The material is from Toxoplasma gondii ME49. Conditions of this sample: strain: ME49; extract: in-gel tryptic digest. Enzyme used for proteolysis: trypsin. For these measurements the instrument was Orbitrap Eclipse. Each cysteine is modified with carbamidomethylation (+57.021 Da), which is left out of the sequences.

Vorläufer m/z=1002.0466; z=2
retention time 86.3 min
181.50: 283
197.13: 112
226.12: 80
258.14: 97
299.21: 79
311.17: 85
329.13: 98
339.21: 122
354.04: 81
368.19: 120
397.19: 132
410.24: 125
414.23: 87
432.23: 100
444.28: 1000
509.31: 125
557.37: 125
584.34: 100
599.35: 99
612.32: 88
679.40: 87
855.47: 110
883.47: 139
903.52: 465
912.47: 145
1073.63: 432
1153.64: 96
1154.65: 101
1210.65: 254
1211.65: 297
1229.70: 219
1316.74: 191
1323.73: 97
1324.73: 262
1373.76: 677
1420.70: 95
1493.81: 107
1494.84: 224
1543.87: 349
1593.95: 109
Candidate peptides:
#1 AGMSLGLGSGVAVGSTTLPTVK - 0.90
Modified residues: none
Precursor mass error: +0.9 ppm
Explained intensity: 51%
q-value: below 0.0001
Taxon: Toxoplasma gondii
Measured neutral mass: 2002.079 Da
Order not fixed by the main ion series: A1-L5, G6-L7, G10-V11, A12-V13, G14-T17, P19-K22
Fragment matches: 444.28 [y4], 557.37 [y5], 903.52 [y9], 1073.63 [y11], 1229.70 [y13], 1316.74 [y14], 1373.76 [y15], 1543.87 [y17], 329.13 [b4-H2O], 612.32 [b7-H2O], 912.47 [b11-H2O], 258.14 [int. SLG]